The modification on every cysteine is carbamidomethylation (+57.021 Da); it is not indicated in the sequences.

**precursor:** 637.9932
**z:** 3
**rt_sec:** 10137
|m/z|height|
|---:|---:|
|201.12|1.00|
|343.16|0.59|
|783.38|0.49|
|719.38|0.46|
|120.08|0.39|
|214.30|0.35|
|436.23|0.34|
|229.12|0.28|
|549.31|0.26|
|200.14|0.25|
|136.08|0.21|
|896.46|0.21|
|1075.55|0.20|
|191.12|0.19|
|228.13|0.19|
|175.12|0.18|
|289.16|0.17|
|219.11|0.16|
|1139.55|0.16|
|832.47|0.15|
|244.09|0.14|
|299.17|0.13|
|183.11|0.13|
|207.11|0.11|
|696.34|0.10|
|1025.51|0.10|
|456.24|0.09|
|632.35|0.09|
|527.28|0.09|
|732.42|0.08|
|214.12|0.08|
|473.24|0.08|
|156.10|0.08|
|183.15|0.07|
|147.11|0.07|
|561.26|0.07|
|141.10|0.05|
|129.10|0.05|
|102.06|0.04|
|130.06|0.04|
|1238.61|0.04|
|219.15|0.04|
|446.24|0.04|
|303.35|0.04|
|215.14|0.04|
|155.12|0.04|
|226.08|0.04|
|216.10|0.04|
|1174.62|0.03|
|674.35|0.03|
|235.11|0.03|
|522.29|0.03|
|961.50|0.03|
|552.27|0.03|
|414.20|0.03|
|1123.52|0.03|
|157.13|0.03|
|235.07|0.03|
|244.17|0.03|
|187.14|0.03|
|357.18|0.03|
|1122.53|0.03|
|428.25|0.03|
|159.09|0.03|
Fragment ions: 175.12 = y1 +R, 289.16 = y2 +N, 436.23 = y3 +F, 549.31 = y4 +I, 696.34 = y5 +M[+15.9949], 783.38 = y6 +S, 896.46 = y7 +L, 1025.51 = y8 +E, 1139.55 = y9 +N, 1238.61 = y10 +V, 229.12 = b2 +DI, 343.16 = b3 +N, 456.24 = b4 +I, 527.28 = b5 +A, 674.35 = b6 +F, 632.35 = y5-CH4SO, 719.38 = y6-CH4SO, 832.47 = y7-CH4SO, 961.50 = y8-CH4SO, 1075.55 = y9-CH4SO, 1122.53 = y9-NH3, 1174.62 = y10-CH4SO, 201.12 = a2, 428.25 = a4, 191.12 = internal AF-CO, 200.14 = internal IN-CO, 214.12 = internal VN, 216.10 = internal NE-CO, 219.11 = internal AF, 226.08 = internal NE-H2O, 228.13 = internal IN, 235.07 = internal SM[+15.9949], 244.09 = internal NE, 299.17 = internal NIA, 357.18 = internal NEL, 446.24 = internal NIAF, 102.06 = imm E, 120.08 = imm F, 1123.52 = y9-NH3 iso1
Call: DINIAFVNELSM[+15.9949]IFNR [99%]
Modifications: oxidation on M12
Formula: C85H134N22O26S
Calculated monoisotopic mass: 1910.9560 Da
Precursor error: +0.9 ppm
Intensity explained: 80%
Bond coverage: 14 of 15
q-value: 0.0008
Measured neutral mass: 1910.958 Da

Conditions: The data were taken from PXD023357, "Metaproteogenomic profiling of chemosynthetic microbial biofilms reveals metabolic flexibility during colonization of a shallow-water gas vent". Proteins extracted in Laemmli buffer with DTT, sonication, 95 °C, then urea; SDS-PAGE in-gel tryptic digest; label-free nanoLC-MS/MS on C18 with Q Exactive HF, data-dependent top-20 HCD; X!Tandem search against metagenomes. Enzyme: trypsin.